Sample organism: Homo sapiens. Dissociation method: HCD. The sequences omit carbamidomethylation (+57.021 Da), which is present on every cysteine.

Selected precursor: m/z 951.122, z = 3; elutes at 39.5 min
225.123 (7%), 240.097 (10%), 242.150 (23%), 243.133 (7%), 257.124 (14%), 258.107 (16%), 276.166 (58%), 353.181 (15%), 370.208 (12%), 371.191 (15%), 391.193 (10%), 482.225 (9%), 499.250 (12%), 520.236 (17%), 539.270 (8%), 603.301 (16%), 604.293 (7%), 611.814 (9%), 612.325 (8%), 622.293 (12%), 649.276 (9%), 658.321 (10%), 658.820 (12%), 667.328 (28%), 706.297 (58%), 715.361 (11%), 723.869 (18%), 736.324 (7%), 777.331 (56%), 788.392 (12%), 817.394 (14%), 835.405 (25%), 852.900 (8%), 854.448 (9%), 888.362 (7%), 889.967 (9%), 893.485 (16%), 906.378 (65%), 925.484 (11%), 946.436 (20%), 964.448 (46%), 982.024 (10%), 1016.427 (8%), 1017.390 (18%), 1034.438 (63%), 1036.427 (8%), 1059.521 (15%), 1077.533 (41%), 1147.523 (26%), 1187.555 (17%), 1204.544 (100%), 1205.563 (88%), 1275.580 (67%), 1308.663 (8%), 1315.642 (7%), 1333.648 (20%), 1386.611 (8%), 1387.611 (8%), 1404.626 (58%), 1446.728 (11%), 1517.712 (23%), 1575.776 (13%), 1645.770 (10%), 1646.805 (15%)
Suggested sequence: EQVHQGGVELQQLEAGLQEAGEEDTR via the M+1 peak [fairly confident]
Calculated monoisotopic mass: 2849.3428 Da
Matched intensity: 82%
Backbone bonds with an ion: 19 of 25
Neutral mass: 2850.344 Da (M+1 peak)
Residues the ladder does not order: E1-Q2, V3-Q5, G6-V8, T25-R26
Assigned peaks: 1204.544 = y11 | 1275.580 = y12 | 906.378 = y8 | 1034.438 = y9 | 276.166 = y2 | 1404.626 = y13 | 706.297 = y6 | 777.331 = y7 | 964.448 = b9 | 1077.533 = b10 | 667.328 = b12^2 | 1147.523 = y10 | 835.405 = b8 | 242.150 = internal LQ | 1517.712 = y14 | 946.436 = b9-H2O | 1333.648 = b12 | 723.869 = b13^2 | 520.236 = y4 | 603.301 = b11^2 | 258.107 = b2 | 371.191 = internal ELQ | 353.181 = internal ELQ-H2O | 1059.521 = b10-H2O | 1646.805 = b15 | 817.394 = b8-H2O | 257.124 = internal QQ | 1575.776 = b14 | 622.293 = b5 | 788.392 = b14^2 | 370.208 = internal LQQ | 499.250 = internal ELQQ | 658.820 = b12-NH3^2 | 1446.728 = b13 | 715.361 = b13-NH3^2 | 658.321 = b12-H2O^2 | 1645.770 = y15 | 240.097 = b2-H2O | 391.193 = y3 | 649.276 = y5 | 539.270 = b10^2 | 1016.427 = y9-H2O | 1387.611 = y13-H2O isotope | 1386.611 = y13-H2O | 243.133 = internal EL | 225.123 = internal EL-H2O | 1315.642 = b12-H2O | 888.362 = y8-H2O